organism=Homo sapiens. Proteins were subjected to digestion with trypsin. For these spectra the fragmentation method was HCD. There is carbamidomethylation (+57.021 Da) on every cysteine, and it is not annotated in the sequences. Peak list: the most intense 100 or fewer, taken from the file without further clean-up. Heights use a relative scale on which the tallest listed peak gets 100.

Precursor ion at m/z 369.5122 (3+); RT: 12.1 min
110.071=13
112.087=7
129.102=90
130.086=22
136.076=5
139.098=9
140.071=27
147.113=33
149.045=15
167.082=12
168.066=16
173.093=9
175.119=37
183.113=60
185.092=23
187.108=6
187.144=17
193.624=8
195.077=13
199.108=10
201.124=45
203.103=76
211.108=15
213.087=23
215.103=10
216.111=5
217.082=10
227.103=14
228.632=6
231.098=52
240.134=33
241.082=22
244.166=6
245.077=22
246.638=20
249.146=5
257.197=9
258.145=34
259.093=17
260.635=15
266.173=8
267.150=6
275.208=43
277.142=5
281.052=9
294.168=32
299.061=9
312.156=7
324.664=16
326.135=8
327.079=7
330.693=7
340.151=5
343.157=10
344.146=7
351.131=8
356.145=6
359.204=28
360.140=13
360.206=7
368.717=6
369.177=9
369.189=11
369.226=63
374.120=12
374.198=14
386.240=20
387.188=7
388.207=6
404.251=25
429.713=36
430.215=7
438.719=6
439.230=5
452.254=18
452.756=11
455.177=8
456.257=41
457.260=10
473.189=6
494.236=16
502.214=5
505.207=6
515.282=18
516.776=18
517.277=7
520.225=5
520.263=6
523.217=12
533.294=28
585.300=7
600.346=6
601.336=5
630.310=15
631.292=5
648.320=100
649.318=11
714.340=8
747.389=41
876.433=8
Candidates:
#1 TEEVDEEKK 99%
Modifications: none | Mass error: +0.8 ppm | Bond coverage: 7 of 8 | Neutral mass: 1105.515 Da | Residues whose order the peaks leave open: T1-E2
Peak labels:
147.113  y1
275.208  y2
404.251  y3
533.294  y4
267.150  y4²⁺
648.320  y5
324.664  y5²⁺
747.389  y6
374.198  y6²⁺
876.433  y7
438.719  y7²⁺
231.098  b2
360.140  b3
129.102  y1-H2O
130.086  y1-NH3
257.197  y2-H2O
386.240  y3-H2O
193.624  y3-H2O²⁺
515.282  y4-H2O
258.145  y4-H2O²⁺
630.310  y5-H2O
631.292  y5-NH3
429.713  y7-H2O²⁺
494.236  y8-H2O²⁺
213.087  b2-H2O
203.103  a2
326.135  internal-EVD-H2O
344.146  internal-EVD
369.177  internal-EEK-H2O
374.120  internal-DEE
387.188  internal-EEK
473.189  internal-EEVD
502.214  internal-DEEK
430.215  y7-H2O²⁺ isotope
649.318  y5 isotope